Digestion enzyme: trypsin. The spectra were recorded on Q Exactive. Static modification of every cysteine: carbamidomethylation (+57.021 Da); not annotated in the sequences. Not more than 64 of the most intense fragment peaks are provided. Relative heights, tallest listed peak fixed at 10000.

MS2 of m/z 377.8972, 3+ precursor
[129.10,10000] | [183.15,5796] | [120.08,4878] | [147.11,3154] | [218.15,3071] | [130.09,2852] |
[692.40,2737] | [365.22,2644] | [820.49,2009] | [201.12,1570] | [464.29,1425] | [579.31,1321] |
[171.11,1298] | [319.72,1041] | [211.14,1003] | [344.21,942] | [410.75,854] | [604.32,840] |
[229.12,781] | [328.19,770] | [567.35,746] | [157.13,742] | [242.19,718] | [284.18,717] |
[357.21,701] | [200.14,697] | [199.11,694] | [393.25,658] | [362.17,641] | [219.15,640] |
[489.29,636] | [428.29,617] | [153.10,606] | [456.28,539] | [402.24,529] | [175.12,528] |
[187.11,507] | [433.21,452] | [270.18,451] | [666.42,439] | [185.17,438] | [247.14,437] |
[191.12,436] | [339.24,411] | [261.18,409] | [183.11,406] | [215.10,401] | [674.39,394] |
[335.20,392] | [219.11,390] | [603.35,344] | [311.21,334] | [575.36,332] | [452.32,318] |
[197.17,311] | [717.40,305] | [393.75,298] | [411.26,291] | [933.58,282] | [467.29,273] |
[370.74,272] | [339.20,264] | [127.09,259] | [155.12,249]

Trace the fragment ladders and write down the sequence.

The precursor, m/z 377.8972 with charge state 3+, has neutral mass 1130.670 Da.

y ions in order from the C-terminus, measured from water plus a proton (19.018):
y1 147.11: +128.09 = K
y2 218.15: +71.04 = A
y3 365.22: +147.07 = F
y4 464.29: +99.07 = V
y5 579.31: +115.02 = D
y6 692.40: +113.09 = L/I
y7 820.49: +128.09 = K
y8 933.58: +113.09 = L/I
Taking the last y ion from MH+ leaves 198.10 = maybe P + T; order not shown

Result: <gap 198.10>LKLDVFAK, incomplete where a mass is shown. L stands for leucine or isoleucine, which have the same mass.

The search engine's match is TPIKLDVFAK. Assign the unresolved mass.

The gap of 198.10 is TP, calculated 198.100.
Total: 1130.670 Da calculated, 1130.670 Da from the precursor.

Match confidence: 0.99
Marked peaks:
147.11,y1
218.15,y2
365.22,y3
183.11,y3++
464.29,y4
579.31,y5
692.40,y6
820.49,y7
410.75,y7++
933.58,y8
467.29,y8++
344.21,y9+++
199.11,b2
129.10,y1-H2O
130.09,y1-NH3
200.14,y2-H2O
201.12,y2-NH3
674.39,y6-H2O
402.24,y7-NH3++
171.11,a2
183.15,int(PI-CO)
187.11,int(DV-CO)
191.12,int(FA-CO)
211.14,int(PI)
215.10,int(DV)
219.11,int(FA)
219.15,int(VF-CO)
229.12,int(LD)
242.19,int(IK)
247.14,int(VF)
328.19,int(LDV)
339.24,int(PIK)
357.21,int(KLD)
362.17,int(DVF)
433.21,int(DVFA)
452.32,int(PIKL)
456.28,int(KLDV)
567.35,int(PIKLD)
666.42,int(PIKLDV)
120.08,imm. F